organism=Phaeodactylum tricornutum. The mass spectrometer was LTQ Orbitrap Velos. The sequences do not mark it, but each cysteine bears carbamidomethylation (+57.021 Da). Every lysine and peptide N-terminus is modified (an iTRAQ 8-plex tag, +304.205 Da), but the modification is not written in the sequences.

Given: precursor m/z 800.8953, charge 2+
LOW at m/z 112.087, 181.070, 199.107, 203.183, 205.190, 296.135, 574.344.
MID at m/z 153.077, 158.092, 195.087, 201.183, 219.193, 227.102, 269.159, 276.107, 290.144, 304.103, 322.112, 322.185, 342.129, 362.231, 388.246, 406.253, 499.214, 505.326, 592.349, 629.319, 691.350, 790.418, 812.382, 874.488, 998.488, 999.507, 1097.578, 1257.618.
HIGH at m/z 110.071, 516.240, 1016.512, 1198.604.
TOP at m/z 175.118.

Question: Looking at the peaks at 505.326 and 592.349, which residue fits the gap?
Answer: The gap comes to 87.023. The residue that fits is serine (S), residue mass 87.032.

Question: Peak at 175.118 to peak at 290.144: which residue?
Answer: The spacing of 115.026 matches aspartate (D), whose residue mass is 115.027.

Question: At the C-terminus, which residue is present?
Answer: R = arginine.

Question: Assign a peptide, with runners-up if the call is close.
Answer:
  TVSVNS(+79.97)IPEDR [almost certain]

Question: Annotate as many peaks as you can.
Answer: immonium R-NH3 = 112.087; y1-NH3+ = 158.092; y1+ = 175.118; internal PE-CO = 199.107; internal PE = 227.102; y2+ = 290.144; internal PED = 342.129; b1+ = 406.253; y4-NH3+ = 499.214; b2+ = 505.326; y4+ = 516.240; b3-H2O+ = 574.344; b3+ = 592.349; y5+ = 629.319; y7-H3PO4+ = 812.382; b6-H3PO4+ = 874.488; y9-H3PO4+ = 998.488; y9-H3PO4+ 13C = 999.507

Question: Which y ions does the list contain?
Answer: y1, y2, y4 and y5.